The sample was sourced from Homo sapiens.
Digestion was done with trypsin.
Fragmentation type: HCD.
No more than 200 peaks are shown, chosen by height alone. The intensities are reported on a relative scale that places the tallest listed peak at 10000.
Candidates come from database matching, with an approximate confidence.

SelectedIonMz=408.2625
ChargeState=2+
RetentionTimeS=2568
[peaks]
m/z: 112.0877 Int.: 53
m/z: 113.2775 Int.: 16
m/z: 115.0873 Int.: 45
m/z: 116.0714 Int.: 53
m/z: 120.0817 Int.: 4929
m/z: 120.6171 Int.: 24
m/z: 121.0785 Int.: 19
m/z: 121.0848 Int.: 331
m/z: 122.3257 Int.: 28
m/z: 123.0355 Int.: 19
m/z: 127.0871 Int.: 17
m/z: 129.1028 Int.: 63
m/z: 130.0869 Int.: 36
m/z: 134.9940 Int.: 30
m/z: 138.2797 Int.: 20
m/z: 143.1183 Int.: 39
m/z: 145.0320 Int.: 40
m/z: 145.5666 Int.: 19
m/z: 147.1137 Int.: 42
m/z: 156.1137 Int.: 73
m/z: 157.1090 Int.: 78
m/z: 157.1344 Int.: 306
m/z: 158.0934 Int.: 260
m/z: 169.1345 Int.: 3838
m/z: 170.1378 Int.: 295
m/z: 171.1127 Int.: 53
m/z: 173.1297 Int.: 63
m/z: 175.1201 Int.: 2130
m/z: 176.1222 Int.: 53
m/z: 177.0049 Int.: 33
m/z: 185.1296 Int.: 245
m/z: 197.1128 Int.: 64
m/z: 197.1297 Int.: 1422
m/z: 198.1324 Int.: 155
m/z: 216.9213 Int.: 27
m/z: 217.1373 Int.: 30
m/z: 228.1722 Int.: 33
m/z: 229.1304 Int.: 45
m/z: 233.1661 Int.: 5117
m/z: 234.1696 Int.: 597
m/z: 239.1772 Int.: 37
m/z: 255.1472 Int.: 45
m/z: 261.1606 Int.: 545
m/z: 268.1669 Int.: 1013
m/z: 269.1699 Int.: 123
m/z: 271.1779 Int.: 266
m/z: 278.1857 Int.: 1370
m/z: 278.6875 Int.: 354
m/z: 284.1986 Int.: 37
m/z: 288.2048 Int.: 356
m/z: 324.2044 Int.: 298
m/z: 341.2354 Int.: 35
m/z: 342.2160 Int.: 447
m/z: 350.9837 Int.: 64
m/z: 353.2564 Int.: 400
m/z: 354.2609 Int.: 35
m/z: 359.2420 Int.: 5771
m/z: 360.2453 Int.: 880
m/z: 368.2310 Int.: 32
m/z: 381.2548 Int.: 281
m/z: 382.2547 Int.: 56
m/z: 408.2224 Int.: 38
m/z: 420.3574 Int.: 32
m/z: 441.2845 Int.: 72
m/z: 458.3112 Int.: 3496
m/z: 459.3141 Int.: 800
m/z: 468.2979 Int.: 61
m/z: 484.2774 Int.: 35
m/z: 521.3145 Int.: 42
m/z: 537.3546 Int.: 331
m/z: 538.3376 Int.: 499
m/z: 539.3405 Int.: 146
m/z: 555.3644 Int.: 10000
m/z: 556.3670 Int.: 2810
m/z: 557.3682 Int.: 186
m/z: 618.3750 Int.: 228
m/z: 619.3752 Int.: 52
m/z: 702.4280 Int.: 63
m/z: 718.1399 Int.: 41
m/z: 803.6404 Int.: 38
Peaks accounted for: 175.1201 y1 +R | 288.2048 y2 +I | 359.2420 y3 +A | 458.3112 y4 +V | 555.3644 y5 +P | 278.1857 y5++ | 702.4280 y6 +F | 261.1606 b2 +LF | 157.1090 y1-H2O | 158.0934 y1-NH3 | 271.1779 y2-NH3 | 342.2160 y3-NH3 | 441.2845 y4-NH3 | 538.3376 y5-NH3 | 233.1661 a2 | 143.1183 VA-CO internal | 157.1344 AI-CO internal | 169.1345 PV-CO internal | 171.1127 VA internal | 185.1296 AI internal | 197.1297 PV internal | 268.1669 PVA internal | 284.1986 VAI internal | 381.2548 PVAI internal | 112.0877 R-NH3 immonium | 120.0817 F immonium | 121.0848 F immonium M+1 | 170.1378 PV-CO internal M+1 | 176.1222 y1 M+1 | 198.1324 PV internal M+1 | 234.1696 a2 M+1 | 269.1699 PVA internal M+1 | 278.6875 y5++ M+1 | 360.2453 y3 M+1 | 382.2547 PVAI internal M+1 | 459.3141 y4 M+1 | 539.3405 y5-NH3 M+1 | 556.3670 y5 M+1 | 557.3682 y5 M+2
Sequence: LFPVAIR (confidence 99%)
Mods: none | Theoretical neutral mass: 814.5065 Da | Precursor mass error: +4.8 ppm | Backbone bonds with an ion: 6 of 6 | Organism: Homo sapiens